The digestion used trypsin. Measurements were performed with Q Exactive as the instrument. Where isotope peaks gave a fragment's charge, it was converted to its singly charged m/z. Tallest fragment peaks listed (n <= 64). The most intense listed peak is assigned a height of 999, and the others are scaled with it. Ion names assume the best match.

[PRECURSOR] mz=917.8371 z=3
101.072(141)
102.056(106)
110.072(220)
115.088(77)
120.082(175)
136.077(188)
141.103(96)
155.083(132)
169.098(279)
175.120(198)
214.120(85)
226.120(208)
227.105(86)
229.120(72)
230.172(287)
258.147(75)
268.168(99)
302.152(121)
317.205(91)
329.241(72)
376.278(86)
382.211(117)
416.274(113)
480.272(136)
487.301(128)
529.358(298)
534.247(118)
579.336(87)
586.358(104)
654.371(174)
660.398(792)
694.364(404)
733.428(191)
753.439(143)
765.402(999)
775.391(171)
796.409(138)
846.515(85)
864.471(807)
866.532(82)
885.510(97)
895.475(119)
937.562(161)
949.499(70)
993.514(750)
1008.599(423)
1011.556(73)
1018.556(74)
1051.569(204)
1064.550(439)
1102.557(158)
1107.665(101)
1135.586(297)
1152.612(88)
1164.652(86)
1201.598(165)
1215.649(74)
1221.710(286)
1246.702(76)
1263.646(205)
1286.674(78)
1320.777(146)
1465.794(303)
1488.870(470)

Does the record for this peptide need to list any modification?
Yes; a TMT 6/10/11-plex tag on the N-terminus.

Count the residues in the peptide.
Number of residues: 25.

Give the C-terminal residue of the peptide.
Arginine (R).

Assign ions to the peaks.
mz,ion
175.120,y1 +R
654.371,y6
753.439,y7 +V
866.532,y8 +L
937.562,y9 +A
1008.599,y10 +A
1107.665,y11 +V
1221.710,y12 +N
1320.777,y13 +V
1488.870,y15 +PA
317.205,b1 +(tmt)-S
480.272,b2 +Y
579.336,b3 +V
694.364,b4 +D
765.402,b5 +A
864.471,b6 +V
993.514,b7 +E
1064.550,b8 +A
1135.586,b9 +A
1263.646,b10 +Q
141.103,internal-PA-CO
169.098,internal-PA
214.120,internal-VN
226.120,internal-QP
229.120,internal-VE
268.168,internal-PAV
382.211,internal-PAVN
101.072,imm(Q)
102.056,imm(E)
110.072,imm(H)
136.077,imm(Y)
230.172,tag ion

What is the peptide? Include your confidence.
(tmt)-SYVDAVEAAQPAVNVAALVGHTALR
Assignment confidence: 99%
Alternative assignments: none found

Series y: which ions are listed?
y1, y6, y7, y8, y9, y10, y11, y12, y13 and y15.

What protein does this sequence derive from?
D-aminoacylase (H16_B1209, Q0K1X5), residues 129 to 153.

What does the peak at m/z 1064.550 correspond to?
m/z 1064.550 is assigned as b8, that is, the first 8 residues (SYVDAVEA), charge 1+.

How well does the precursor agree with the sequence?
Referenced to the computed m/z of 917.8379, the error is -0.9 ppm.